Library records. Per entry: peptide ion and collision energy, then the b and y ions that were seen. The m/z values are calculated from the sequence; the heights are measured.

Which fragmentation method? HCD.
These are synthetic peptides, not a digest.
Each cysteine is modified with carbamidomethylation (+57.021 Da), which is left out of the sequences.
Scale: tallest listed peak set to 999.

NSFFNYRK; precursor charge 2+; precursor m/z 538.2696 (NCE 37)
147.113:199 [y1] 202.082:275 [b2]
303.214:62 [y2] 349.151:160 [b3]
364.198:134 [y5(2+)] 437.732:85 [y6(2+)]
466.277:168 [y3] 481.248:72 [y7(2+)]
580.320:486 [y4] 727.389:999 [y5]
874.457:372 [y6] 929.426:20 [b7]
961.489:125 [y7]

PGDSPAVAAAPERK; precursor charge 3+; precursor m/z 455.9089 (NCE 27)
147.113:38 [y1] 155.081:32 [b2]
265.158:263 [y4(2+)] 270.108:38 [b3]
300.677:148 [y5(2+)] 303.214:26 [y2]
336.195:117 [y6(2+)] 357.140:89 [b4]
371.714:228 [y7(2+)] 421.248:58 [y8(2+)]
454.193:21 [b5] 505.293:97 [y10(2+)]
525.230:585 [b6] 529.309:999 [y4]
548.809:60 [y11(2+)] 600.346:448 [y5]
610.307:28 [b13(2+)] 624.299:365 [b7]
634.833:242 [y13(2+)] 671.383:497 [y6]
695.336:268 [b8] 742.421:432 [y7]
766.373:141 [b9] 837.410:17 [b10]
841.489:45 [y8]

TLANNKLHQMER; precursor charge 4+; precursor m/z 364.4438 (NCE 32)
175.119:420 [y1] 215.139:518 [b2]
304.162:184 [y2] 350.663:377 [y5(2+)]
390.533:25 [y9(3+)] 407.205:112 [y6(2+)]
414.212:97 [y10(3+)] 435.202:384 [y3]
451.907:14 [y11(3+)] 471.253:197 [y7(2+)]
528.274:235 [y8(2+)] 563.261:671 [y4]
585.296:264 [y9(2+)] 620.814:237 [y10(2+)]
700.320:999 [y5] 813.404:492 [y6]
941.499:81 [y7]